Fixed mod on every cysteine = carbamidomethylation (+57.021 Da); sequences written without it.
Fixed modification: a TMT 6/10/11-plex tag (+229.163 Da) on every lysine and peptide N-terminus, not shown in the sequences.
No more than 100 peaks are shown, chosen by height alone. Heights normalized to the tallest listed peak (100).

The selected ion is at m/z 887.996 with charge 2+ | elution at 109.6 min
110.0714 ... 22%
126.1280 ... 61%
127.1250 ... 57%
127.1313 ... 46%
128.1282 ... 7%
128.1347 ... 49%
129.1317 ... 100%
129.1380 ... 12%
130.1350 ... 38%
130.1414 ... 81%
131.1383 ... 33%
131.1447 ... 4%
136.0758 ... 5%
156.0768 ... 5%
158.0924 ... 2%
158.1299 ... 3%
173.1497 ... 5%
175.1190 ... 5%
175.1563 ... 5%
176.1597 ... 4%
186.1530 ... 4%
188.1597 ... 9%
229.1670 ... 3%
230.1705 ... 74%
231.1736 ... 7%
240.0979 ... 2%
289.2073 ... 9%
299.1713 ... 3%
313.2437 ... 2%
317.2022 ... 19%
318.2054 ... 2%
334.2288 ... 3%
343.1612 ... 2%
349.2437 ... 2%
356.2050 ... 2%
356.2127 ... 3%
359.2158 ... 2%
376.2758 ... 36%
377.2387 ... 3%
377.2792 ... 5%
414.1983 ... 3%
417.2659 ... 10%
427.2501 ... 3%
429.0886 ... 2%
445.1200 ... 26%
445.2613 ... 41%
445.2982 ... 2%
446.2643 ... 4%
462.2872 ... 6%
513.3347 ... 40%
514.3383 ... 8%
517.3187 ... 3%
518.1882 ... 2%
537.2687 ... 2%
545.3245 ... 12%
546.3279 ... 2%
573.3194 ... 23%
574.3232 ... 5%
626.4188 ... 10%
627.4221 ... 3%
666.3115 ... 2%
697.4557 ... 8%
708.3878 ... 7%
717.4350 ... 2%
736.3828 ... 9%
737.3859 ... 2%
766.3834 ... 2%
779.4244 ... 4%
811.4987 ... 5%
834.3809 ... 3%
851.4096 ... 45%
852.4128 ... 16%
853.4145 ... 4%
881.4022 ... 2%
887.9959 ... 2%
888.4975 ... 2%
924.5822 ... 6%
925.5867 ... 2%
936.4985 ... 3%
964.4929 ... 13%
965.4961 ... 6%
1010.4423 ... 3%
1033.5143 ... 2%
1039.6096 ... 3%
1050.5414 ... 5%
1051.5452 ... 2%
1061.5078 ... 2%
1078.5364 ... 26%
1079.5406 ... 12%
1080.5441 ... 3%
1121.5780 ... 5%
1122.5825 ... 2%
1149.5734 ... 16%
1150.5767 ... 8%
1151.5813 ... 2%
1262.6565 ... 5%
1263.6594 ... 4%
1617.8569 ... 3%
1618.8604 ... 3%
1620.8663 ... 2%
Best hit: SQQYDLNALHK (confident, 99%)
Elemental formula: C73[13C]8H129N19[15N]2O23 | Intensity explained: 89%
Assignments: 110.0714 imm(H), 126.1280 tag reporter, 127.1250 tag reporter, 127.1313 tag reporter, 128.1282 tag reporter, 128.1347 tag reporter, 129.1317 tag reporter, 129.1380 tag reporter, 130.1350 tag reporter, 130.1414 tag reporter, 131.1383 tag reporter, 131.1447 tag reporter, 136.0758 imm(Y), 230.1705 tag ion, 231.1736 tag ion isotope, 289.2073 a1, 299.1713 int(LNA), 317.2022 b1, 318.2054 b1 isotope, 343.1612 int(DLN), 376.2758 y1, 377.2792 y1 isotope, 414.1983 int(DLNA), 417.2659 a2, 427.2501 b2-H2O, 445.2613 b2, 446.2643 b2 isotope, 513.3347 y2, 514.3383 y2 isotope, 545.3245 a3, 546.3279 a3 isotope, 573.3194 b3, 574.3232 b3 isotope, 626.4188 y3, 627.4221 y3 isotope, 697.4557 y4, 708.3878 a4, 736.3828 b4, 737.3859 b4 isotope, 811.4987 y5, 834.3809 b5-NH3, 851.4096 b5, 852.4128 b5 isotope, 853.4145 b5 2nd isotope, 887.9959 precursor²⁺, 888.4975 precursor²⁺ isotope, 924.5822 y6, 925.5867 y6 isotope, 936.4985 a6, 964.4929 b6, 965.4961 b6 isotope, 1039.6096 y7, 1050.5414 a7, 1051.5452 a7 isotope, 1061.5078 b7-NH3, 1078.5364 b7, 1079.5406 b7 isotope, 1080.5441 b7 2nd isotope, 1121.5780 a8, 1122.5825 a8 isotope, 1149.5734 b8, 1150.5767 b8 isotope, 1151.5813 b8 2nd isotope, 1262.6565 b9, 1263.6594 b9 isotope

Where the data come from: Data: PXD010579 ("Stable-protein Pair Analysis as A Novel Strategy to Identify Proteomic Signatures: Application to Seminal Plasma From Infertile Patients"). Derived from Homo sapiens. Peptides were generated by digestion with trypsin. Mass spectrometer: LTQ Orbitrap Velos. Fragmentation method: HCD.